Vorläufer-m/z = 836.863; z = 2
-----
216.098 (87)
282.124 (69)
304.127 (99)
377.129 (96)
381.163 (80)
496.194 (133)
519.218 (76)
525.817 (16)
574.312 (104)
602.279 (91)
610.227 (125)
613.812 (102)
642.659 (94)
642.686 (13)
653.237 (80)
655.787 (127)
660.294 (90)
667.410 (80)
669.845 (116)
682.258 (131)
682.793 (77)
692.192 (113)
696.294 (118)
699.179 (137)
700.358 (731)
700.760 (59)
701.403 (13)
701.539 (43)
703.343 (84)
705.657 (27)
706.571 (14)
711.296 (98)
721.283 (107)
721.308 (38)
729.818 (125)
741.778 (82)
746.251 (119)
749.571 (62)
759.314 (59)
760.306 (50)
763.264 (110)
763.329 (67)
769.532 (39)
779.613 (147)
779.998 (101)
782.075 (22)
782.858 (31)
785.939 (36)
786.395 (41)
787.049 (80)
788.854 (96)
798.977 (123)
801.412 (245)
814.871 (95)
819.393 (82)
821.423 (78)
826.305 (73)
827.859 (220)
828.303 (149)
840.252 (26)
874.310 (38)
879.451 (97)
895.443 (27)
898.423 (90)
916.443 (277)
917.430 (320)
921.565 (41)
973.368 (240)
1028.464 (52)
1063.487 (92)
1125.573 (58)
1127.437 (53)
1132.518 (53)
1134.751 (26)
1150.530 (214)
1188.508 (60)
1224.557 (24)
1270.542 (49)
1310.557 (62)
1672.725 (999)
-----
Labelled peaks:
y6	700.36
y7 +T	801.41
y8 +D	916.44
y9 +F	1063.49
y10 +S	1150.53
y11 +C[Carbamidomethyl]	1310.56
y11 2+	655.79
b2 +[Carbamidomethyl]-GT	216.10
b5 +FC[Carbamidomethyl]S	610.23
b8 +FDT	973.37
y8-H2O	898.42
y10-H2O	1132.52
prec-H2O 2+	827.86
prec	1672.73
Proposed peptides:
1. [Carbamidomethyl]-GTFC[Carbamidomethyl]SFDTPDEAIR (confidence 0.75)
Measured neutral mass: 1671.711 Da

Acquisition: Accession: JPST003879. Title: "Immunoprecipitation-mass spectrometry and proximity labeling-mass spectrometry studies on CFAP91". Sample species: Mus musculus. Conditions of this sample: method: nanoLC-MS/MS, timsTOF Pro. The proteins had been digested by trypsin.